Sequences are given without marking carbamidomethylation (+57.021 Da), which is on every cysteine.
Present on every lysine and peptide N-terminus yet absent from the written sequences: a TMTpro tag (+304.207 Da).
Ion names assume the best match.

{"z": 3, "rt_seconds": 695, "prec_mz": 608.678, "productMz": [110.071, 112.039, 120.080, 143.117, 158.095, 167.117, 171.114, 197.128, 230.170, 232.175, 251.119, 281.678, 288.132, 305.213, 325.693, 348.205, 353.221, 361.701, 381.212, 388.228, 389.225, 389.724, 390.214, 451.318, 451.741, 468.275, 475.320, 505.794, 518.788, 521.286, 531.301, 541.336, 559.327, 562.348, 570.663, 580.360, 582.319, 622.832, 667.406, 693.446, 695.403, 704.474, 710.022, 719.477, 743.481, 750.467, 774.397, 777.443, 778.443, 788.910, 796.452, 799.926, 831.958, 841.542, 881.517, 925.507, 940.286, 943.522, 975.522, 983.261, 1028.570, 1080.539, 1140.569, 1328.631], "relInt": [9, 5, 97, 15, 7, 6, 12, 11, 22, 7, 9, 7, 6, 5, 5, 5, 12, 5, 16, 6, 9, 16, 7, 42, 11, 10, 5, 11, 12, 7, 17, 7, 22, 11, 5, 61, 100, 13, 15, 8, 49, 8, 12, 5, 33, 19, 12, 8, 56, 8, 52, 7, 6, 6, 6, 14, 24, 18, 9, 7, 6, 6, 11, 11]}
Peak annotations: y1 451.318, y2 580.360, y3 693.446, y4 750.467, y5 881.517, y6 1028.570, b1 468.275, b2 582.319, b3 695.403, b4 796.452, b5 943.522, y2-H2O 562.348, y2-H2O++ 281.678, y6-H2O++ 505.794, b4-H2O 778.443, b5-H2O 925.507, a3 667.406, int(GL-CO) 143.117, int(GL) 171.114, imm. F 120.080, tag ion 305.213
Top candidate: YNITFMGLEK - confident, 99%
Modified residues: only the fixed ones
Bonds covered: 9 of 9
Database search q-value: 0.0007
Source protein: Histone deacetylase 11 (HDAC11, Q96DB2)
Protein positions: 24-33
Order taken from the database: none

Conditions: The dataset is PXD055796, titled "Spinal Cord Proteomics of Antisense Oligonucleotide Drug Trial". Sample source (organism): Homo sapiens. Experimental condition: run type: fraction series; material: spinal cord tissue; extract: high-pH reversed-phase peptide fraction; fraction: 24. The protease used was trypsin. Spectra were acquired by HCD fragmentation; the instrument was Orbitrap Astral.